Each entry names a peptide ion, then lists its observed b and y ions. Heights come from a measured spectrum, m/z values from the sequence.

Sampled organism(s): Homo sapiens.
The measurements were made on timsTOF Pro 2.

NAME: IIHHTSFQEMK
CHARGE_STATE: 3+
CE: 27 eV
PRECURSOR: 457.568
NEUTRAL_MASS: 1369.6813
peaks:
    251.150:426 b4++
    504.234:599 y8++
    535.254:146 y4
    547.275:893 b9++
    602.341:999 b5
    629.306:146 y10++
    682.323:506 y5
    689.373:146 b6
    769.355:173 y6
    870.403:306 y7
    1007.461:293 y8

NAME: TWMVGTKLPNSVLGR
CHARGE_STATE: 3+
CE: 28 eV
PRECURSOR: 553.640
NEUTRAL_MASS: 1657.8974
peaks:
    232.140:727 y2
    288.134:543 b2
    345.224:403 y3
    371.714:219 y7++
    428.256:350 y8++
    444.293:123 y4
    492.303:666 y9++
    518.243:219 b4
    531.325:298 y5
    542.827:359 y10++
    571.338:999 y11++
    620.872:202 y12++
    645.368:202 y6
    686.392:491 y13++
    742.421:605 y7
    804.407:280 b7
    855.505:421 y8
    917.491:88 b8
    1141.669:377 y11

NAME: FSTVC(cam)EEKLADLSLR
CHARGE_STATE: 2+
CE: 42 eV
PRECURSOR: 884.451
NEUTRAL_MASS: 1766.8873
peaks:
    288.203:164 y2
    336.155:688 b3
    375.235:442 y3
    435.224:950 b4
    488.319:999 y4
    603.346:393 y5
    674.383:557 y6
    787.467:426 y7
    853.340:590 b7
    915.562:180 y8
    1044.605:802 y9
    1094.519:737 b9
    1173.647:164 y10
    1280.583:606 b11
    1333.678:344 y11
    1393.667:737 b12

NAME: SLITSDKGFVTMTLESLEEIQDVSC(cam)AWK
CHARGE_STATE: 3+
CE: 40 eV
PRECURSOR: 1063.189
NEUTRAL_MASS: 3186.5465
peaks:
    333.192:961 y2
    404.229:867 y3
    564.260:961 y4
    617.314:509 b6
    651.292:396 y5
    691.355:452 b13++
    739.353:434 y12++
    750.360:961 y6
    812.419:490 b15++
    855.935:999 b16++
    865.387:207 y7
    993.446:245 y8
    1041.519:189 b19++
    1048.567:886 b10
    1070.500:189 y18++
    1098.061:659 b20++
    1106.530:189 y9
    1235.573:189 y10
    1269.138:528 b23++
    1428.188:452 b26++
    1477.699:848 y12

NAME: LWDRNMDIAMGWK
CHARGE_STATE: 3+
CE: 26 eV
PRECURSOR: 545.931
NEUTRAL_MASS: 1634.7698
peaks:
    300.171:137 b2
    333.192:496 y2
    390.214:411 y3
    415.198:255 b3
    466.208:320 b7++
    521.254:418 y4
    592.291:522 y5
    611.297:385 y10++
    668.810:594 y11++
    685.342:163 b5
    705.375:176 y6
    761.850:999 y12++
    820.402:78 y7
    931.409:170 b7
    1044.493:78 b8

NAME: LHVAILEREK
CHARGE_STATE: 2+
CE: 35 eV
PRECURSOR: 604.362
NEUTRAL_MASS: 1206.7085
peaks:
    251.150:999 b2
    350.219:374 b3
    421.256:118 b4
    432.257:179 y3
    534.340:215 b5
    561.299:51 y4
    647.424:118 b6
    674.383:138 y5
    776.466:133 b7
    787.467:241 y6
    858.504:476 y7
    957.573:579 y8

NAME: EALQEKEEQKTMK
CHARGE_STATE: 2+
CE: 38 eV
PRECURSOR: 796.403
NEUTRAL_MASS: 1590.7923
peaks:
    379.201:726 y3
    571.272:666 b5
    635.354:999 y5
    828.410:303 b7
    957.452:605 b8
    1150.577:969 y9

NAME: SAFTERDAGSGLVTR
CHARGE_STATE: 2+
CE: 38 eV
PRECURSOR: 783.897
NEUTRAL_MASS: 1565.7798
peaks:
    306.145:702 b3
    689.394:749 y7
    760.431:999 y8
    1031.559:546 y10
    1079.475:546 b11
    1291.628:312 b13
    1392.675:172 b14

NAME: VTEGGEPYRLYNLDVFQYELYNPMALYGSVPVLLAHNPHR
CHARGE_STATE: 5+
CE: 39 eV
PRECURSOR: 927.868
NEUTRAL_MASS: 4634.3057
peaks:
    312.178:532 y2
    330.166:261 b3
    387.187:261 b4
    409.231:847 y3
    444.209:119 b5
    479.272:282 y8++
    523.274:380 y4
    573.251:304 b6
    577.333:369 y10++
    633.312:261 b11++
    660.332:250 y5
    698.894:576 y13++
    731.370:119 y6
    746.875:239 b13++
    780.426:999 y14++
    804.389:380 b14++
    833.368:282 b8
    836.968:239 y15++
    844.454:304 y7
    853.923:109 b15++
    872.486:966 y16++
    927.457:119 b16++
    938.007:684 y17++
    957.538:119 y8
    986.533:489 y18++
    991.486:109 b17++
    1043.554:521 y19++
    1073.018:228 b18++
    1125.086:478 y20++
    1137.539:803 b19++
    1153.659:890 y10
    1181.628:565 y21++
    1194.081:261 b20++
    1246.149:586 y22++
    1265.616:119 b11
    1332.635:619 b22++
    1339.759:434 y12
    1379.659:109 b12
    1396.781:456 y13
    1465.245:478 y25++
    1514.779:640 y26++
    1538.742:109 b26++
    1559.844:293 y14
    1607.770:413 b14

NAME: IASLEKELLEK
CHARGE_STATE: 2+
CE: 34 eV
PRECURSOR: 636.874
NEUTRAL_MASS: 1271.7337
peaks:
    272.160:999 b3
    276.155:775 y2
    389.239:146 y3
    502.324:550 y4
    514.287:460 b5
    631.366:449 y5
    642.382:112 b6
    759.461:932 y6
    771.425:494 b7
    884.509:370 b8
    888.504:483 y7
    997.593:135 b9
    1001.588:123 y8
    1088.620:303 y9
    1126.635:146 b10
    1159.657:483 y10

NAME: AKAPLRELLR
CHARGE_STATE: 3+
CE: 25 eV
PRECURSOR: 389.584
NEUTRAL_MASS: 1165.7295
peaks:
    288.203:252 y2
    400.261:163 y6++
    401.287:247 y3
    440.274:268 b8++
    448.787:999 y7++
    484.306:941 y8++
    530.330:152 y4
    548.353:636 y9++
    879.541:142 b8

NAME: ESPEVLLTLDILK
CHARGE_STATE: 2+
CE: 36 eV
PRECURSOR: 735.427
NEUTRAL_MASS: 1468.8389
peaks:
    260.197:178 y2
    314.135:110 b3
    373.281:703 y3
    443.177:356 b4
    488.308:491 y4
    542.246:85 b5
    601.392:406 y5
    655.330:85 b6
    702.440:999 y6
    815.524:85 y7
    928.608:754 y8
    982.546:262 b9
    1027.676:93 y9
    1156.719:381 y10
    1253.771:432 y11

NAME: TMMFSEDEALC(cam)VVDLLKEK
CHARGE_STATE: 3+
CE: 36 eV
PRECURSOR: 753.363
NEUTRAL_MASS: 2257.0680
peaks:
    233.095:650 b2
    276.155:427 y2
    404.250:116 y3
    517.334:582 y4
    552.310:659 y9++
    608.852:271 y10++
    630.419:999 y5
    644.371:97 y11++
    708.892:369 y12++
    745.445:446 y6
    766.405:116 y13++
    830.927:446 y14++
    844.514:766 y7
    874.443:456 y15++
    943.582:446 y8
    947.977:223 y16++
    1013.497:291 y17++
    1042.386:204 b9
    1103.613:543 y9
    1155.470:301 b10
    1216.697:262 y10
    1287.734:407 y11
    1416.777:107 y12
    1531.804:213 y13
    1660.846:301 y14

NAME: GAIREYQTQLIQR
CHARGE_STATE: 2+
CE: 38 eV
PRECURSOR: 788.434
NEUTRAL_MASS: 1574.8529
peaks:
    398.251:415 b4
    416.262:490 y3
    527.294:189 b5
    529.346:528 y4
    758.452:396 y6
    1049.574:377 y8
    1160.606:434 b10
    1178.616:565 y9
    1273.690:377 b11
    1401.749:999 b12